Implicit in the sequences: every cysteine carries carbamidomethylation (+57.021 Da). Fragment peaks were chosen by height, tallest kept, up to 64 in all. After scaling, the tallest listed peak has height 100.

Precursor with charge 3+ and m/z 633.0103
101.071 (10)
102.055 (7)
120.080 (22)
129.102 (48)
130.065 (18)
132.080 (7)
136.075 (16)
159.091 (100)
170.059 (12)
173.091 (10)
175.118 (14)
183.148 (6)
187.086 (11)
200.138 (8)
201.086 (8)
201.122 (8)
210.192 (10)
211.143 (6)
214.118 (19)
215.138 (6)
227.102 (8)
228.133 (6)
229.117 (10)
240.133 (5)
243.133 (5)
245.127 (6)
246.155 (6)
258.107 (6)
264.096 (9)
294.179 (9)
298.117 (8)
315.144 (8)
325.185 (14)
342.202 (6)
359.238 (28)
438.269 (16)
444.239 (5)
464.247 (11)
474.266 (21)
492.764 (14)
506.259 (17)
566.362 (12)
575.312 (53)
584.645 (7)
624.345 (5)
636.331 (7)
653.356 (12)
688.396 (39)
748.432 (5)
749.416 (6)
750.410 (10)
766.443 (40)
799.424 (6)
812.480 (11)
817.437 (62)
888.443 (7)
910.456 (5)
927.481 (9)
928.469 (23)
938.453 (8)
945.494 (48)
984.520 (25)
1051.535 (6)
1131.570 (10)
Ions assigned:
175.118 → y1 +R
246.155 → y2 +A
359.238 → y3 +L
474.266 → y4 +D
575.312 → y5 +T
688.396 → y6 +L
817.437 → y7 +E
945.494 → y8 +Q
1131.570 → y9 +W
201.086 → b2 +AE
653.356 → b6
766.443 → b7 +I
799.424 → y7-H2O
927.481 → y8-H2O
928.469 → y8-NH3
464.247 → y8-H2O 2+
636.331 → b6-NH3
748.432 → b7-H2O
749.416 → b7-NH3
173.091 → a2
183.148 → internal-PL-CO
200.138 → internal-LN-CO
201.122 → internal-DL-CO
211.143 → internal-PL
215.138 → internal-LT
228.133 → internal-LN
229.117 → internal-DL
243.133 → internal-EL
258.107 → internal-QE
315.144 → internal-WQ
325.185 → internal-PLN
438.269 → internal-PLNI
624.345 → internal-PLNIW
101.071 → imm. Q
102.055 → imm. E
159.091 → imm. W
Candidates, best first: {"AEKPLNIWQELTDLAR": 0.99}
Modifications: none | Elemental formula: C85H137N23O26 | Monoisotopic mass: 1896.0105 Da | Error: -0.8 ppm | Bond coverage: 11 of 15 | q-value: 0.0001 | Measured neutral mass: 1896.009 Da | Residues the ladder does not order: A1-E2, K3-N6

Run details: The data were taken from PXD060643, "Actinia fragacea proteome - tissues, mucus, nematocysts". The biological material was derived from Actinia fragacea. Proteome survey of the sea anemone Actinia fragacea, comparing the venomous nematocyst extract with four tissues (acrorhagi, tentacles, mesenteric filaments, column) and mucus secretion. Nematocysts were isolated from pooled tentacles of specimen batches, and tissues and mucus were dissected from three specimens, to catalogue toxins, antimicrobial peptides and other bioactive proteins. Sample conditions: extract: SDT buffer protein extract, trypsin digest. The proteins underwent trypsin digestion. The measurements used Q Exactive HF as the mass spectrometer and HCD for fragmentation.